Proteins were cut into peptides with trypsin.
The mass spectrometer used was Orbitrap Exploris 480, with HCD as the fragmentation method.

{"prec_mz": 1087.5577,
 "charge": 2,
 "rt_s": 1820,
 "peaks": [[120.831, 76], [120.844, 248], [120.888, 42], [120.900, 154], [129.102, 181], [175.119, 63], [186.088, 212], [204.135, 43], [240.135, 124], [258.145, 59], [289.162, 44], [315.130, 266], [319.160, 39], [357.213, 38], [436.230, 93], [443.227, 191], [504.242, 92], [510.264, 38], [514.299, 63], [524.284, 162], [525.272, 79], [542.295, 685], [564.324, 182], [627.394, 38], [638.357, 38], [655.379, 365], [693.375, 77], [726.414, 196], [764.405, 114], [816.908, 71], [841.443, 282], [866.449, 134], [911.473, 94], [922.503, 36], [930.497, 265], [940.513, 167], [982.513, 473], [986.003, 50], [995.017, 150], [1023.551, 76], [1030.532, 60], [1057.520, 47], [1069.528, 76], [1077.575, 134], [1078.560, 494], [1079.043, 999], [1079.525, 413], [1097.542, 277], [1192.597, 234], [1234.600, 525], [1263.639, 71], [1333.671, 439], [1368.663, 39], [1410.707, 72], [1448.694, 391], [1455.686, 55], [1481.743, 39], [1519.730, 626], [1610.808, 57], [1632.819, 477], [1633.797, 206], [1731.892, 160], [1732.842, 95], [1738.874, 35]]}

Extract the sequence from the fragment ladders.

Precursor m/z 1087.5577, charge 2+, neutral mass 2173.101 Da.

Take water plus a proton (19.018) as the start and read the y series from the C-terminus:
y1 175.119: +156.101 = R
y2 289.162: +114.043 = N
y3 436.230: +147.068 = F
y4 564.324: +128.094 = K
y5 693.375: +129.051 = E
y6 764.405: +71.030 = A
y7 911.473: +147.068 = F
y8 982.513: +71.040 = A
y9 1097.542: +115.029 = D
y10 1234.600: +137.058 = H
y11 1333.671: +99.071 = V
y12 1448.694: +115.023 = D
y13 1519.730: +71.036 = A
y14 1632.819: +113.089 = L/I
y15 1731.892: +99.073 = V
MH+ exceeds the last y ion by 442.22, corresponding to a gap, left open

b series (read from the N-terminus; start 1.007, a proton):
b2 186.088: +185.081 = possibly A + N, or G + Q (order not shown)
b3 315.130: +129.042 = E
b4 443.227: +128.097 = K
b5 542.295: +99.068 = V
b6 655.379: +113.084 = L/I
b7 726.414: +71.035 = A
b8 841.443: +115.029 = D
b9 940.513: +99.070 = V
b10 1077.575: +137.062 = H
b11 1192.597: +115.022 = D
b12 1263.639: +71.042 = A
b13 1410.707: +147.068 = F
b14 1481.743: +71.036 = A
b16 1738.874: +257.131 = possibly A + W, or E + K, or R + T (order not shown)
MH+ less water exceeds the last b ion by 417.22, corresponding to a gap, left open

Sequence with mass gaps: (185.081 Da)EKVLADVHDAFAEKFNR. I and L are not distinguished.

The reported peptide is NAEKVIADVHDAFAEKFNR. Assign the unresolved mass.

185.081: NA, 185.080 by calculation
The whole peptide comes to 2173.092 Da, against 2173.101 measured.

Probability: 99%
Marked peaks: 175.119 = y1, 186.088 = b2, 240.135 = int. EK-H2O, 258.145 = int. EK, 289.162 = y2, 315.130 = b3, 357.213 = int. EKV, 436.230 = y3, 443.227 = b4, 514.299 = a5, 524.284 = b5-H2O, 525.272 = b5-NH3, 542.295 = b5, 564.324 = y4, 638.357 = b6-NH3, 655.379 = b6, 693.375 = y5, 726.414 = b7, 764.405 = y6, 816.908 = y14 2+, 841.443 = b8, 866.449 = y15 2+, 911.473 = y7, 922.503 = b9-H2O, 930.497 = y16 2+, 940.513 = b9, 982.513 = y8, 986.003 = y17-H2O 2+, 995.017 = y17 2+, 1030.532 = y18 2+, 1077.575 = b10, 1078.560 = parent-H2O 2+, 1079.043 = parent-NH3 2+, 1079.525 = y9-H2O, 1097.542 = y9, 1192.597 = b11, 1234.600 = y10, 1263.639 = b12, 1333.671 = y11, 1410.707 = b13, 1448.694 = y12, 1481.743 = b14, 1519.730 = y13, 1632.819 = y14, 1731.892 = y15, 1738.874 = b16